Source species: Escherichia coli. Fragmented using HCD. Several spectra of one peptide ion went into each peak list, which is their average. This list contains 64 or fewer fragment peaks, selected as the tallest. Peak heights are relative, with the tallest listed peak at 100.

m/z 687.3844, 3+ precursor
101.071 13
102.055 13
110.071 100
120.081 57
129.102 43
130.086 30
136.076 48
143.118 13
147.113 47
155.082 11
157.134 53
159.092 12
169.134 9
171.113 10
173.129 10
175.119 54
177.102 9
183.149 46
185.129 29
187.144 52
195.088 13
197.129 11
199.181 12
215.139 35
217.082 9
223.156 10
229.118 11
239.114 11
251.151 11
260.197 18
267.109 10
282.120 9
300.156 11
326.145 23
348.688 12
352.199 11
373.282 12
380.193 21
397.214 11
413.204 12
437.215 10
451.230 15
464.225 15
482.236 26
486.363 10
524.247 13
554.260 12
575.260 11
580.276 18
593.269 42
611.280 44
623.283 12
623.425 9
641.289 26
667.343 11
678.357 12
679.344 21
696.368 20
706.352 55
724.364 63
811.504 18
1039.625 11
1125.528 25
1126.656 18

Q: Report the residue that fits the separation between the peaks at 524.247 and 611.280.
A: gap=87.033; residue=serine (S); residue mass=87.032

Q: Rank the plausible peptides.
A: IEHGSSLPISDLSTHIILK
Posterior probability: 0.99

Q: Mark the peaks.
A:
147.113	y1
260.197	y2
373.282	y3
187.144	y3++
486.363	y4
623.425	y5
811.504	y7
1039.625	y9
1126.656	y10
380.193	b3
437.215	b4
524.247	b5
611.280	b6
724.364	b7
129.102	y1-H2O
130.086	y1-NH3
593.269	b6-H2O
706.352	b7-H2O
215.139	a2
352.199	a3
696.368	a7
195.088	internal HG
223.156	internal HI-CO
229.118	internal DL
239.114	internal TH
251.151	internal HI
267.109	internal EH
282.120	internal HGS
326.145	internal STH
413.204	internal PISD
102.055	Imm-E
110.071	Imm-H

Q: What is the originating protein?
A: AsmA family protein YhjG (yhjG, P37645), residues 424 to 442.

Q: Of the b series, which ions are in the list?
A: b3, b4, b5, b6 and b7.